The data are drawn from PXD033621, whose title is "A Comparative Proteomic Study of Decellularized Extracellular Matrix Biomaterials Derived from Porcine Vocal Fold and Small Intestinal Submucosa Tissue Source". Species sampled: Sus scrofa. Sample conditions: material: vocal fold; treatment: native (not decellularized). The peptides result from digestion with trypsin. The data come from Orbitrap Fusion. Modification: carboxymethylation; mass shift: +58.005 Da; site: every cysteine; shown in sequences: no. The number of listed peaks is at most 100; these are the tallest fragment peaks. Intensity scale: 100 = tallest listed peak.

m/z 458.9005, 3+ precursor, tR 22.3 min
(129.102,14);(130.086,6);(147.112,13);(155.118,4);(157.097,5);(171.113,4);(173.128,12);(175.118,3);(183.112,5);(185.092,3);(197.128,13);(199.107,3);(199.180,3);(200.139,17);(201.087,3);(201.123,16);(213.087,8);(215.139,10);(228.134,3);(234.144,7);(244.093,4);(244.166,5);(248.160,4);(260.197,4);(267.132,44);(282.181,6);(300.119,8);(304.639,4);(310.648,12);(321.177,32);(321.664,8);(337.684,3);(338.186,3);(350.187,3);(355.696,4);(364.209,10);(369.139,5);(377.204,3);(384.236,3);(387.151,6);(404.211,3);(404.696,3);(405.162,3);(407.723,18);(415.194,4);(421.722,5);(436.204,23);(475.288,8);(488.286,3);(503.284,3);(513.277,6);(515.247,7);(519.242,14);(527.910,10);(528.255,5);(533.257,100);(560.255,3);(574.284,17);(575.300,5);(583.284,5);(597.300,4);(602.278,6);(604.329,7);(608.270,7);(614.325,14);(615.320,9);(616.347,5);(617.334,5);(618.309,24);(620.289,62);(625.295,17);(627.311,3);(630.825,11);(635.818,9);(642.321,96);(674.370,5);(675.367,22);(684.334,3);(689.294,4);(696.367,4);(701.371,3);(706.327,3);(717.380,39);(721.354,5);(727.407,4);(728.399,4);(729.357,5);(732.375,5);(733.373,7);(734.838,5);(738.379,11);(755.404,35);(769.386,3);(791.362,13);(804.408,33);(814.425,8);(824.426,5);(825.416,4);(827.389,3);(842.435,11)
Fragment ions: 147.112 [y1]; 234.144 [y2]; 321.177 [y3]; 436.204 [y4]; 533.257 [y5]; 267.132 [y5++]; 620.289 [y6]; 310.648 [y6++]; 733.373 [y7]; 574.284 [y10++]; 630.825 [y11++]; 228.134 [b2]; 384.236 [b3]; 513.277 [b4]; 642.321 [b5]; 321.664 [b5++]; 755.404 [b6]; 842.435 [b7]; 421.722 [b7++]; 129.102 [y1-H2O]; 130.086 [y1-NH3]; 515.247 [y5-H2O]; 602.278 [y6-H2O]; 625.295 [b5-NH3]; 738.379 [b6-NH3]; 824.426 [b7-H2O]; 825.416 [b7-NH3]; 200.139 [a2]; 614.325 [a5]; 727.407 [a6]; 157.097 [int. SP-CO]; 185.092 [int. SP]; 213.087 [int. PD]; 300.119 [int. SPD]; 387.151 [int. SPDS]; 415.194 [int. REE]
Hits:
1) NLREEISPDSSK	0.99
Precursor error: +0.7 ppm
Backbone bonds with an ion: 11 of 11
Precursor neutral mass: 1373.680 Da
Probable second peptide in the scan: LSVVDQEK [z=2] - 201.123 [b2]; 404.211 [y3]; 519.242 [y4]; 618.309 [y5]; 717.380 [y6]; 804.408 [y7]